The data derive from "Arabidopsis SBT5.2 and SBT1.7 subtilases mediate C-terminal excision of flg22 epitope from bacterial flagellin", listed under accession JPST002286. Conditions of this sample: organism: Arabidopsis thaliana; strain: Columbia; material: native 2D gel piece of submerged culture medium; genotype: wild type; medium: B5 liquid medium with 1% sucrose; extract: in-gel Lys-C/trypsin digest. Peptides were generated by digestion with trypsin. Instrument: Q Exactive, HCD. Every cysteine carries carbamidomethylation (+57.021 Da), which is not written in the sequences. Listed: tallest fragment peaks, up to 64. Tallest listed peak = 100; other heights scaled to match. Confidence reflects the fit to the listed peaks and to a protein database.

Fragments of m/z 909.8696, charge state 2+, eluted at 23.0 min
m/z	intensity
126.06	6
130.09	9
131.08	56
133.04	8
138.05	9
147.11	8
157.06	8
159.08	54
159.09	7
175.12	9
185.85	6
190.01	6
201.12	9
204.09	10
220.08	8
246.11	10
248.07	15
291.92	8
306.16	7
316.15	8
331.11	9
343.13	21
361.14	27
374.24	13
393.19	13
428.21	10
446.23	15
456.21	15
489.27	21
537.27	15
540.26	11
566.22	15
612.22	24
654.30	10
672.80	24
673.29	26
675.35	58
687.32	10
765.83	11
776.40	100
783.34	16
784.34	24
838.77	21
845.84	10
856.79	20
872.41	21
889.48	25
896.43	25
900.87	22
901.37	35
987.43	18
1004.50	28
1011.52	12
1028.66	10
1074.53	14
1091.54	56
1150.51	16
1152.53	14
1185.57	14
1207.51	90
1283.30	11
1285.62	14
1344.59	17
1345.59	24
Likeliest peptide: ECGGAHGYDNAFFSMR
Probability: 99%
Mods: only the fixed ones; Calculated monoisotopic mass: 1817.7250 Da; Precursor mass error: -0.2 ppm; Matched intensity: 28%; Backbone bonds with an ion: 10 of 15; Observed mass: 1817.725 Da; Stretches of unproven order: E1-A5, N10-A11
Annotated peaks: y1 = 175.12 | y2 = 306.16 | y3 = 393.19 | y4 = 540.26 | y5 = 687.32 | y7 = 872.41 | y8 = 987.43 | y9 = 1150.51 | y10 = 1207.51 | y11 = 1344.59 | y11++ = 672.80 | b6 = 612.22 | precursor-H2O++ = 900.87 | precursor-NH3++ = 901.37 | immonium C(cam) = 133.04 | y11 13C = 1345.59